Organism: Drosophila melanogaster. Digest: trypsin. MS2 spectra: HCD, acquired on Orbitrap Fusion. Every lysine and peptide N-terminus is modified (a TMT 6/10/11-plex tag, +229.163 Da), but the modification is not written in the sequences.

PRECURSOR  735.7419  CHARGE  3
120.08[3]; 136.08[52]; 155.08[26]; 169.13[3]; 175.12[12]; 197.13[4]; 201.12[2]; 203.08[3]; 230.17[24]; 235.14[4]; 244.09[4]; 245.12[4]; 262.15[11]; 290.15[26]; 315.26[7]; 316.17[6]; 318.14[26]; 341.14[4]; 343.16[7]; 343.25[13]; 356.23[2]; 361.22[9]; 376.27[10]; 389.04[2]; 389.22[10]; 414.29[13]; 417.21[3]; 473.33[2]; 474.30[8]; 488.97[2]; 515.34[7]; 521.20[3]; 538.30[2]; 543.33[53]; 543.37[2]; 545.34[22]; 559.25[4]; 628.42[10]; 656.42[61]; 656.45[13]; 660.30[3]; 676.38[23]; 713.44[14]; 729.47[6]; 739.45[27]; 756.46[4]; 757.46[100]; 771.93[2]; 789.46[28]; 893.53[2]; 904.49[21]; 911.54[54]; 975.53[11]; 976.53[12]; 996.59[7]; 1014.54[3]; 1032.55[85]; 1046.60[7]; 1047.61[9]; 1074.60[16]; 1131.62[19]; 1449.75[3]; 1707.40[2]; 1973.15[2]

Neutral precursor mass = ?
The value is 2204.204 Da, the product of (m/z − 1.00728) and 3.

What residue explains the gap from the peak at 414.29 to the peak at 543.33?
Delta = 129.04; match: glutamate (E) (residue mass 129.04).

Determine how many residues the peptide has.
It has 19 residues.

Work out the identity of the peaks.
175.12: y1 +R | 262.15: y2 +S | 361.22: y3 +V | 474.30: y4 +L | 545.34: y5 +A | 676.38: y6 +M | 789.46: y7 +L | 904.49: y8 +D | 975.53: y9 +A | 1032.55: y10 +G | 1131.62: y11 +V | 343.25: b1 +I | 414.29: b2 +A | 543.33: b3 +E | 656.42: b4 +L | 757.46: b5 +T | 911.54: b7 +PG | 1074.60: b8 +Y | 245.12: y2-NH3 | 1014.54: y10-H2O | 739.45: b5-H2O | 893.53: b7-H2O | 315.26: a1 | 515.34: a3 | 628.42: a4 | 729.47: a5 | 1046.60: a8 | 155.08: int. PG | 203.08: int. MA | 244.09: int. GAD | 316.17: int. LMA | 318.14: int. PGY | 343.16: int. VGAD | 417.21: int. PGYV | 136.08: Imm-Y | 230.17: intact tag | 976.53: y9 isotope

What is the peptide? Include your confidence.
IAELTPGYVGADLMALVSR
Certainty: 99%